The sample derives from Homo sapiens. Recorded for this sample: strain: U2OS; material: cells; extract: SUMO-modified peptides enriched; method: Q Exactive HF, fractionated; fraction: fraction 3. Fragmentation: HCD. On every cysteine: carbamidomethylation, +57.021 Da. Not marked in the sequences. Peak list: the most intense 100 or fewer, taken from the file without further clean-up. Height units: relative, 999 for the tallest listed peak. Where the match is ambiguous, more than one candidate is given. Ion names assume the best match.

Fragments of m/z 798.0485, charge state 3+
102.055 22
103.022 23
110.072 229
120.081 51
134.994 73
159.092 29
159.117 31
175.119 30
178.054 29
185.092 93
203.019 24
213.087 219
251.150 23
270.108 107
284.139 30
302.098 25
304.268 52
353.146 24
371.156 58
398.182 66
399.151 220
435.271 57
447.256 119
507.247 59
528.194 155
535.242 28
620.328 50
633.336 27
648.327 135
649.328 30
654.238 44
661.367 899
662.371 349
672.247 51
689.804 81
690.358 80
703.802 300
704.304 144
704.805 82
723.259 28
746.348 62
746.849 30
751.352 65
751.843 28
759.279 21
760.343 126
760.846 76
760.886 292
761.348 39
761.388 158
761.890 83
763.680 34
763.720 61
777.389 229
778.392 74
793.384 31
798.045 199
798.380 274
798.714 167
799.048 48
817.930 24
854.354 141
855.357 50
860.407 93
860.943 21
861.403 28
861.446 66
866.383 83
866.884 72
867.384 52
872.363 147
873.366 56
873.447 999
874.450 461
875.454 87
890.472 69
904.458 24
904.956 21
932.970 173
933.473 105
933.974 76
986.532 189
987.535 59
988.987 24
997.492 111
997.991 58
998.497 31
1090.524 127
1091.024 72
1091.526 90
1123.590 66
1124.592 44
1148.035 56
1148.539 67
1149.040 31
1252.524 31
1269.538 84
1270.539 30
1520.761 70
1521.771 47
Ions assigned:
102.06,imm. E
110.07,imm. H
120.08,imm. F
159.09,imm. W
175.12,y1
185.09,a2
213.09,b2
251.15,int(HL)
270.11,b3
284.14,int(PW)
302.10,int(DGE)
371.16,a4
398.18,int(PWN)
399.15,b4
435.27,y3
528.19,b5
535.24,int(PWNH)
648.33,int(PWNHL)
649.33,int(PWNHL) isotope
654.24,b7-H2O
661.37,y5
662.37,y5 isotope
672.25,b7
703.80,b13++
704.30,b13++ isotope
704.81,b13++ 2nd isotope
759.28,b8
760.34,b14++
760.85,b14++ isotope
760.89,y12++
761.35,b14++ 2nd isotope
761.39,y12++ isotope
761.89,y12++ 2nd isotope
798.05,p+++
798.38,p+++ isotope
798.71,p+++ 2nd isotope
799.05,p+++ 3rd isotope
854.35,b9-H2O
855.36,b9-H2O isotope
860.94,y14++
866.38,b16++
866.88,b16++ isotope
867.38,b16++ 2nd isotope
872.36,b9
873.37,b9 isotope
873.45,y7
874.45,y7 isotope
875.45,y7 2nd isotope
904.46,y15++
904.96,y15++ isotope
932.97,y16++
933.47,y16++ isotope
933.97,y16++ 2nd isotope
986.53,y8
987.54,y8 isotope
988.99,y17-NH3++
997.49,y17++
997.99,y17++ isotope
998.50,y17++ 2nd isotope
1090.52,y19++
1091.02,y19++ isotope
1091.53,y19++ 2nd isotope
1123.59,y9
1124.59,y9 isotope
1148.04,y20++
1148.54,y20++ isotope
1149.04,y20++ 2nd isotope
1269.54,b12
1270.54,b12 isotope
1520.76,y12
1521.77,y12 isotope
First choice: PDGEEGSSIPWNHLPDPEIFR, 99%
Chemical formula: C107H154N28O35
Share of listed intensity explained: 84%
Order not fixed by the main ion series: P10-N12, P15-D16, P17-E18, I19-F20